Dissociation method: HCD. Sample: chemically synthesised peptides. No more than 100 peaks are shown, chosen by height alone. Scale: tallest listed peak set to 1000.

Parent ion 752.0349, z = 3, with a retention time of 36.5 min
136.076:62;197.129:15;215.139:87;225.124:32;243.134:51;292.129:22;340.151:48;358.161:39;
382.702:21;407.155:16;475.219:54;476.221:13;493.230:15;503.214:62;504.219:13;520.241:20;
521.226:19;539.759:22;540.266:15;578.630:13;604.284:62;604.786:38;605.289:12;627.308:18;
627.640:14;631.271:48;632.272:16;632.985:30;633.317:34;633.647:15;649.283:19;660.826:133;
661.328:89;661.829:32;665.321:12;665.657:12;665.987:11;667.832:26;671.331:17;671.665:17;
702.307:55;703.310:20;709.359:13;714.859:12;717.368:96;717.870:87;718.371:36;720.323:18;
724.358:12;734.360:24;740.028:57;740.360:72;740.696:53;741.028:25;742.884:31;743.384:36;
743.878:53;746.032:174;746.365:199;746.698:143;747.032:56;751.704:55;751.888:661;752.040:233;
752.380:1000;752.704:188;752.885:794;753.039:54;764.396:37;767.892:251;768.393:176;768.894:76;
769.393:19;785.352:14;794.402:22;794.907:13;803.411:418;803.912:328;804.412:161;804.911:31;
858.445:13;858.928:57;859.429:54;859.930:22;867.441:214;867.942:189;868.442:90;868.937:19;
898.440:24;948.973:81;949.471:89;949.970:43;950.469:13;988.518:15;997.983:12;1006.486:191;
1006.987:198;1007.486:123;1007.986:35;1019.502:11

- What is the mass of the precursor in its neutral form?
  That works out to 2253.083 Da: (m/z − 1.00728) × 3.

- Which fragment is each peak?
  136.076: imm(Y); 215.139: a2+; 225.124: b2-H2O+; 243.134: b2+; 292.129: internal YQ; 340.151: b3-H2O+; 358.161: b3+; 382.702: y6++; 407.155: internal DYQ; 493.230: a4+; 503.214: b4-H2O+; 504.219: b4-H2O+ isotope; 520.241: internal LDYQ; 521.226: b4+; 539.759: y9++; 540.266: y9++ isotope; 604.284: y10++; 604.786: y10++ isotope; 605.289: y10++ 2nd isotope; 631.271: b5-H2O+; 632.272: b5-H2O+ isotope; 632.985: y16+++; 633.317: y16+++ isotope; 633.647: y16+++ 2nd isotope; 649.283: b5+; 660.826: y11++; 661.328: y11++ isotope; 661.829: y11++ 2nd isotope; 702.307: b6-H2O+; 703.310: b6-H2O+ isotope; 717.368: y12++; 717.870: y12++ isotope; 718.371: y12++ 2nd isotope; 720.323: b6+; 746.032: precursor-H2O+++; 746.365: precursor-H2O+++ isotope; 746.698: precursor-H2O+++ 2nd isotope; 747.032: precursor-H2O+++ 3rd isotope; 752.040: precursor+++; 764.396: y6+; 767.892: y13++; 768.393: y13++ isotope; 768.894: y13++ 2nd isotope; 769.393: y13++ 3rd isotope; 794.402: y14-H2O++; 794.907: y14-H2O++ isotope; 803.411: y14++; 803.912: y14++ isotope; 804.412: y14++ 2nd isotope; 804.911: y14++ 3rd isotope; 858.928: y15-NH3++; 859.429: y15-NH3++ isotope; 859.930: y15-NH3++ 2nd isotope; 867.441: y15++; 867.942: y15++ isotope; 868.442: y15++ 2nd isotope; 868.937: y15++ 3rd isotope; 948.973: y16++; 949.471: y16++ isotope; 949.970: y16++ 2nd isotope; 950.469: y16++ 3rd isotope; 1006.486: y17++; 1006.987: y17++ isotope; 1007.486: y17++ 2nd isotope; 1007.986: y17++ 3rd isotope

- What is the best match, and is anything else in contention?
  ELDYQATLLEDQAPAHFHR (almost certain)